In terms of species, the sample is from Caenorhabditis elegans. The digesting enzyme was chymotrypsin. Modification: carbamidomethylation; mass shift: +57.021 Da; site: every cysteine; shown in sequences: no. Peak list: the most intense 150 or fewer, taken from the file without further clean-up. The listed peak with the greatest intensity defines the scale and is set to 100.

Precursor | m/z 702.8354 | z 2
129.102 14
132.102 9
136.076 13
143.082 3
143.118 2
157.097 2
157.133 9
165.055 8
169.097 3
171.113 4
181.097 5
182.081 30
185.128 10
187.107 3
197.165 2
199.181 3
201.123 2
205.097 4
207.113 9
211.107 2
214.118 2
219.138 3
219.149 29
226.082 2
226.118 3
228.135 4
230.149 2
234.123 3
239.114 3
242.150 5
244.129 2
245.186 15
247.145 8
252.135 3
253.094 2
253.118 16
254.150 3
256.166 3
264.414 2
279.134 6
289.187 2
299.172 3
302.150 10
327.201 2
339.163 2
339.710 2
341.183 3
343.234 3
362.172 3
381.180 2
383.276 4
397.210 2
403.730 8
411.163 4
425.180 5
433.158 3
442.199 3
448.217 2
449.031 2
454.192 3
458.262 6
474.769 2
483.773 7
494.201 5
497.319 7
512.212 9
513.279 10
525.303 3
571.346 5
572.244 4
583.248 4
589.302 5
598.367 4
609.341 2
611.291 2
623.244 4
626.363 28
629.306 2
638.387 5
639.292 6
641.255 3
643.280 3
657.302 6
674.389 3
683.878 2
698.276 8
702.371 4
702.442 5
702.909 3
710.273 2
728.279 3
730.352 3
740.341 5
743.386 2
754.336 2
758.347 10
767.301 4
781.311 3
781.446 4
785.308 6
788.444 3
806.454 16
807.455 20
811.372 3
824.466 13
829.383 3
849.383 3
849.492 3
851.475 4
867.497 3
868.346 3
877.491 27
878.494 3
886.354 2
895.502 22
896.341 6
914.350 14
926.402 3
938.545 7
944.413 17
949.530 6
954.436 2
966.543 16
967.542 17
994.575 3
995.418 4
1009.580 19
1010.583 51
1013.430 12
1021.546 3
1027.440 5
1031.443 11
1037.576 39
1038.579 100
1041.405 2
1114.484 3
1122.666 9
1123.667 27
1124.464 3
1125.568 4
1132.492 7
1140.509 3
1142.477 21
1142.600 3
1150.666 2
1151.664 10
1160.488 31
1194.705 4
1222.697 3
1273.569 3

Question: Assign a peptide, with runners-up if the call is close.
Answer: FVDASHTADSELL - 99%

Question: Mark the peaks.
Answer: [(132.102, "y1"), (245.186, "y2"), (629.306, "y12²⁺"), (247.145, "b2"), (362.172, "b3"), (657.302, "b6"), (758.347, "b7"), (829.383, "b8"), (944.413, "b9"), (1031.443, "b10"), (1160.488, "b11"), (1273.569, "b12"), (1140.509, "y11-H2O"), (639.292, "b6-H2O"), (740.341, "b7-H2O"), (811.372, "b8-H2O"), (926.402, "b9-H2O"), (1013.430, "b10-H2O"), (1142.477, "b11-H2O"), (219.149, "a2"), (730.352, "a7"), (1132.492, "a11")]